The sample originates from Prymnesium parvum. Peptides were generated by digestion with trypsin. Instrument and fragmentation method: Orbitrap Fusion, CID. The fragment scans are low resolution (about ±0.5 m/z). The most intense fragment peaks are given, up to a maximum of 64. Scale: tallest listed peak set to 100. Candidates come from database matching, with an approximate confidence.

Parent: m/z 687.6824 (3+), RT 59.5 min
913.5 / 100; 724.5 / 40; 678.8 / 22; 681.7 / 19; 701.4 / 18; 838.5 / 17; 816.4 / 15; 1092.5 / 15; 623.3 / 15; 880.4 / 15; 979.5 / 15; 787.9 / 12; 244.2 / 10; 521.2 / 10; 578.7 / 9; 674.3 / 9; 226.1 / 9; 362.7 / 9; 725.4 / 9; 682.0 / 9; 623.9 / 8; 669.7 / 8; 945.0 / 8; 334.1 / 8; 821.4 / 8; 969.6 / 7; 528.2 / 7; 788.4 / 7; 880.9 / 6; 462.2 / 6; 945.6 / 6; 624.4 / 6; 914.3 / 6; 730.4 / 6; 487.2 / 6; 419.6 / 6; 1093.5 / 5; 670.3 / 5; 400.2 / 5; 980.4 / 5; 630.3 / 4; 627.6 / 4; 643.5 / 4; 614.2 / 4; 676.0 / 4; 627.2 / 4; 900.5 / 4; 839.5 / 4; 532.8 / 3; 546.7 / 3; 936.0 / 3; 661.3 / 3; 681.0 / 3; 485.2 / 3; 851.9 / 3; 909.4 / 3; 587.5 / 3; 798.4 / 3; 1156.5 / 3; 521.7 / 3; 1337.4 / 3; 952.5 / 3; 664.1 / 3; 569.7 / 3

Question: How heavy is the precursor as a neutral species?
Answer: The expression (m/z − 1.00728) × 3 evaluates to 2060.025 Da.

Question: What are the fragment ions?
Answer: 244.2 [y2]; 400.2 [y3]; 528.2 [y4]; 724.5 [y6]; 362.7 [y6++]; 838.5 [y7]; 969.6 [y8]; 623.3 [y10++]; 681.0 [y11++]; 730.4 [y12++]; 787.9 [y13++]; 851.9 [y14++]; 880.4 [y15++]; 945.0 [y16++]; 487.2 [b5]; 701.4 [b7]; 816.4 [b8]; 979.5 [b9]; 1092.5 [b10]; 546.7 [b10++]; 669.7 [b12++]; 226.1 [y2-H2O]; 952.5 [y8-NH3]; 936.0 [y16-H2O++]; 798.4 [b8-H2O]; 900.5 [b16-H2O++]; 681.7 [prec-H2O+++]; 725.4 [y6 isotope]; 839.5 [y7 isotope]; 980.4 [b9 isotope]; 1093.5 [b10 isotope]

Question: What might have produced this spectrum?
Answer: ATEGKDVDYLMNPVQRPK [confident, 99%]

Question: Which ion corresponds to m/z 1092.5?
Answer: Identity of m/z 1092.5: b10 - the first 10 residues (ATEGKDVDYL), charge 1+.

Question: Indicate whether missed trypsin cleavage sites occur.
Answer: The sequence shows 1: after K5.

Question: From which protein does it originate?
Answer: Alternative oxidase (AB1Y20_011788, A0AB34IJH2), residues 318 to 335.